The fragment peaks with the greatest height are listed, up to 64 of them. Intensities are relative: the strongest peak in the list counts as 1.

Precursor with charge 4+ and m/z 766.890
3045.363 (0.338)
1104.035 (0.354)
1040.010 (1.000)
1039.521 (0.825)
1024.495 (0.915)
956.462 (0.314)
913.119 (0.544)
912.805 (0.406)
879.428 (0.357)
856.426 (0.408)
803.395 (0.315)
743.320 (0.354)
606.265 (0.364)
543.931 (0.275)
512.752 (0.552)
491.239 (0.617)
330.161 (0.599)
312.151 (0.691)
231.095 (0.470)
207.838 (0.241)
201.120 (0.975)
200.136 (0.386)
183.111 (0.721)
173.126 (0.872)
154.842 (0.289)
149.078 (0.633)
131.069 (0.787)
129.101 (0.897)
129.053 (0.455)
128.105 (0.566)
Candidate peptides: {"VTEVETEAKPLLKEDRSDPAIHDSQEK": "90%"}
Mods: none
Formula: C130H214N36O49
Matched intensity: 58%
Measured neutral mass: 3063.531 Da
Fragment annotation: 491.239 (y4), 606.265 (y5), 743.320 (y6), 1024.495 (y9), 512.752 (y9 2+), 1039.521 (y18 2+), 879.428 (y23 3+), 201.120 (b2), 330.161 (b3), 129.101 (y1-H2O), 183.111 (b2-H2O), 312.151 (b3-H2O), 173.126 (a2), 200.136 (int(AK)), 231.095 (int(TE))

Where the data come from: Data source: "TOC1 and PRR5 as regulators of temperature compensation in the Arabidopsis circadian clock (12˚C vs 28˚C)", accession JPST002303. Taxonomy: Arabidopsis thaliana. The peptides come from proteins digested with trypsin. Fragmentation by HCD; spectra measured on Orbitrap Exploris 480.